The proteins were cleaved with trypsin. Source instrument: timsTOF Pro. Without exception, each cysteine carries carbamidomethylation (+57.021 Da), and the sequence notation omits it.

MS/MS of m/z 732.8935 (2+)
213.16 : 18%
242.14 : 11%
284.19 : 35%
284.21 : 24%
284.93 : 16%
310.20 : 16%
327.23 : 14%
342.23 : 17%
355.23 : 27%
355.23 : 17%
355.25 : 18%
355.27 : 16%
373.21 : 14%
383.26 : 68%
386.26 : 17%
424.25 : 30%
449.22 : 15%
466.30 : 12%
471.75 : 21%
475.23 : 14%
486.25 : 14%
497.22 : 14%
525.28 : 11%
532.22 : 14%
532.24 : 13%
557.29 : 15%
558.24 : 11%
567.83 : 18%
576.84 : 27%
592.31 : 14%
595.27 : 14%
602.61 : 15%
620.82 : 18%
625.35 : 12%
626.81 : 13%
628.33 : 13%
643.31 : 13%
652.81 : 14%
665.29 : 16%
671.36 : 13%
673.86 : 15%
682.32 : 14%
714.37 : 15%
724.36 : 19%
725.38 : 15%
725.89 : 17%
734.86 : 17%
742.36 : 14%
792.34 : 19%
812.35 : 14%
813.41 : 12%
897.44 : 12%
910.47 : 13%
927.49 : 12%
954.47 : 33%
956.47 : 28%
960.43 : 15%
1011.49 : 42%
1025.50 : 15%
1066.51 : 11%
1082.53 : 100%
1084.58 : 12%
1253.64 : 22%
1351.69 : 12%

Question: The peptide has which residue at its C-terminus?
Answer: H = histidine.

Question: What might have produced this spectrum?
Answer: {"IVAVAGGGDTVAALNH": "99%"}

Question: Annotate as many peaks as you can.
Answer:
b2: 213.16
b3: 284.19
internal VAAL: 355.23
a4: 355.27
b4: 383.26
y9++: 449.22
y5: 525.28
b8: 625.35
y14++: 626.81
precursor-NH3++: 724.36
y7: 725.38
y9: 897.44
y10: 954.47
y11: 1011.49
y12: 1082.53
y15: 1351.69

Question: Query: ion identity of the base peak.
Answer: Peak at m/z 1082.53, assigned y12: the last 12 residues (AGGGDTVAALNH), charge 1+.

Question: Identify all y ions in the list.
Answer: y5, y7, y9, y10, y11, y12, y14 and y15.

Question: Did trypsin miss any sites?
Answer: Count: 0.

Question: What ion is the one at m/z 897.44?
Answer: mz=897.44; ion=y9; description=the last 9 residues (GDTVAALNH), charge 1+